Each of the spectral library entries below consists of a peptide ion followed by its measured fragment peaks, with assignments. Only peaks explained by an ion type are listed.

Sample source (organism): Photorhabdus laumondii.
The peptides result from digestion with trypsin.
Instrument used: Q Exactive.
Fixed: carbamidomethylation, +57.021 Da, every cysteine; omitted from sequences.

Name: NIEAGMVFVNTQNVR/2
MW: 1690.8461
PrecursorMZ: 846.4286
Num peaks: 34
175.1192 9 y1
200.1395 83 a2
211.1079 4 b2-17
215.1392 6 int. IE-28
225.1231 3 int. IE-18
228.1345 56 b2
243.1338 5 int. IE
258.1081 6 int. EAG
274.1871 4 y2
340.1499 4 b3-17
357.1769 34 b3
359.1740 3 int. AGMV
371.1948 4 int. IEAG
388.2298 7 y3
389.1488 5 int. EAGM
428.2138 7 b4
468.2091 7 b5-17
485.2370 13 b5
598.2618 4 b6-18
599.2491 7 b6-17
616.2748 11 b6
698.3145 4 b7-17
714.3535 4 y6-17
715.3445 7 b7
731.3795 39 y6
830.4484 37 y7
960.4923 6 y8-17
977.5169 100 y8
1076.5857 61 y9
1207.6260 20 y10
1264.6488 62 y11
1335.6862 44 y12
1446.7219 4 y13-18
1464.7295 38 y13
Confidence in the match: 99%

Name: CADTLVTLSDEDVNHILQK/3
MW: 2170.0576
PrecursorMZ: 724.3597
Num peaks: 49
173.1288 9 int. VT-28
183.1132 8 int. VT-18
185.1652 10 int. LV-28
187.1443 37 int. TL-28
201.1236 19 int. VT
204.0804 100 a2
213.1601 8 int. LV
215.1393 28 int. TL
217.0821 15 int. DT
232.0753 53 b2
242.1500 6 int. LQ
257.1609 10 y2-18
258.1443 15 y2-17
275.1713 14 y2
288.1200 6 int. ADT
296.1969 15 int. TLV-18
312.1556 26 int. DTL-18
314.2076 12 int. TLV
330.1659 18 int. DTL
347.1023 54 b3
388.2557 29 y3
429.2359 7 int. DTLV
430.1392 23 b4-18
448.1496 27 b4
501.3398 13 y4
533.2394 11 a5
543.2231 16 b5-18
561.2334 16 b5
605.8086 6 y10(2+)
638.3994 15 y5
642.2913 6 b6-18
649.3235 28 y11(2+)
660.3033 8 b6
705.8652 22 y12(2+)
743.3384 8 b7-18
747.3846 8 y13-18(2+)
752.4424 22 y6
756.3896 38 y13(2+)
805.9236 27 y14(2+)
851.5131 13 y7
862.4711 12 y15(2+)
966.5389 18 y8
970.5048 8 y17(2+)
1095.5804 16 y9
1210.6088 25 y10
1280.6204 8 y11-17
1297.6399 61 y11
1410.7253 19 y12
1511.7709 27 y13
Confidence in the match: 99%

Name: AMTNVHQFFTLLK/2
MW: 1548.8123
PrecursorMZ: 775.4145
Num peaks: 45
110.0717 19 imm. H
120.0813 12 imm. F
129.1024 52 y1-18
130.0865 42 y1-17
147.1129 88 y1
175.0901 60 a2
203.0850 53 b2
216.0980 28 int. TN
242.1864 11 y2-18
260.1969 81 y2
266.1251 10 int. HQ
286.1203 9 b3-18
304.1329 19 b3
315.1662 10 int. TNV
373.2813 22 y3
400.1648 22 b4-18
418.1744 25 b4
474.3295 21 y4
580.2740 23 b10-18(2+)
589.2758 14 b10(2+)
621.3994 18 y5
623.8514 17 y10(2+)
626.3088 15 a6
654.3019 29 b6
665.3709 9 y11-18(2+)
665.8685 10 y11-17(2+)
674.3750 49 y11(2+)
739.8955 13 y12(2+)
766.4103 19 prec-18(2+)
766.9037 32 prec-17(2+)
768.4650 34 y6
782.3618 28 b7
879.4964 13 y7-17
896.5261 43 y7
929.4308 25 b8
1033.5834 100 y8
1076.4998 23 b9
1132.6522 21 y9
1159.5383 44 b10-18
1177.5486 28 b10
1246.6926 18 y10
1272.6230 28 b11-18
1290.6355 22 b11
1347.7439 20 y11
1403.7222 11 b12
Confidence in the match: 99%